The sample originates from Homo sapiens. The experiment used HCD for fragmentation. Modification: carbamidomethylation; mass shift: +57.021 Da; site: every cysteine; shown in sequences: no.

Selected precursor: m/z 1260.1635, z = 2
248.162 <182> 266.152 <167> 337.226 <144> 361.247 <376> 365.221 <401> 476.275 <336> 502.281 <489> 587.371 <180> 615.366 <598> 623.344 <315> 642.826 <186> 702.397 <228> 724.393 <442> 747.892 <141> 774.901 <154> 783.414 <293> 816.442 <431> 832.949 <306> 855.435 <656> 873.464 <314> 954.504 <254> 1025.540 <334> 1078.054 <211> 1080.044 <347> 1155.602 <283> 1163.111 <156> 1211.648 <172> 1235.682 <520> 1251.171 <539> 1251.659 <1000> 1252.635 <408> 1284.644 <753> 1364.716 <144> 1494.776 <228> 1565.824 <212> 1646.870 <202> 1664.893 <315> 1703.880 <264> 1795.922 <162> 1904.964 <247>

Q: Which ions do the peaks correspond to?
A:
ion	m/z
y2+ +TK	248.162
y3+ +L	361.247
y4+ +D	476.275
y5+ +F	623.344
y6+ +T	724.393
y7+ +M	855.435
y8+ +V	954.504
y9+ +A	1025.540
y11+ +PI	1235.682
y12+ +E	1364.716
y15+ +PGQ	1646.870
y16+ +G	1703.880
y18+ +SN	1904.964
y20++ +HL	1078.054
y22++ +AV	1163.111
b3+ +PPA	266.152
b4+ +V	365.221
b5+ +H	502.281
b6+ +L	615.366
b7+ +S	702.397
b8+ +N	816.442
b9+ +G	873.464
b12+ +PGQ	1155.602
b13+ +E	1284.644
b13++	642.826
b15+ +PI	1494.776
b15++	747.892
b16+ +A	1565.824
b16++	783.414
b17+ +V	1664.893
b17++	832.949
b18+ +M	1795.922
b21++ +TFD	1080.044
b16-NH3++	774.901
a4+	337.226
a6+	587.371
precursor-NH3++	1251.659

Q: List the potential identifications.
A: PPAVHLSNGPGQEPIAVMTFDLTK - 99%

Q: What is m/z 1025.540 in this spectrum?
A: m/z 1025.540 is identified as y9+, representing the last 9 residues (AVMTFDLTK), charge 1+.

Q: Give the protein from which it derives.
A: Sex hormone-binding globulin (SHBG, P04278), residues 42 to 65.

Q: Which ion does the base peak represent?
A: m/z 1251.659, ion precursor-NH3++, the whole peptide after loss of ammonia.